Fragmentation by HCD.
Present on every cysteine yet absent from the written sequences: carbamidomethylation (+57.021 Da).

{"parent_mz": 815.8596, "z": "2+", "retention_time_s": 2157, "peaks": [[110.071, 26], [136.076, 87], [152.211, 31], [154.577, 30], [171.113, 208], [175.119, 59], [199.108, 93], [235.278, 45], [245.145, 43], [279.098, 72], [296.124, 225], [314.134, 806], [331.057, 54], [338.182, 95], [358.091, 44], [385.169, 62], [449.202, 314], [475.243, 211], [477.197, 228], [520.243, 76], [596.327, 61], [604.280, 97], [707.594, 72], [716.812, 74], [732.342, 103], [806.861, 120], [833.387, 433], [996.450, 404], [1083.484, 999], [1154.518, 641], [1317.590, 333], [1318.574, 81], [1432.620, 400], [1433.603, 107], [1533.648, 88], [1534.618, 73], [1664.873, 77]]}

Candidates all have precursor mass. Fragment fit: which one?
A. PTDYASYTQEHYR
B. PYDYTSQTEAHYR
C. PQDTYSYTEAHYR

Answer: A

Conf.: very strong, 99%
Fragment ions: y1 at 175.12 | y2 at 338.18 | y3 at 475.24 | y4 at 604.28 | y5 at 732.34 | y6 at 833.39 | y7 at 996.45 | y8 at 1083.48 | y9 at 1154.52 | y10 at 1317.59 | y11 at 1432.62 | y11^2+ at 716.81 | y12 at 1533.65 | b2 at 199.11 | b3 at 314.13 | b4 at 477.20 | b3-18 at 296.12 | a2 at 171.11 | a4 at 449.20 | parent-18^2+ at 806.86 | DY internal at 279.10 | imm. H at 110.07 | imm. Y at 136.08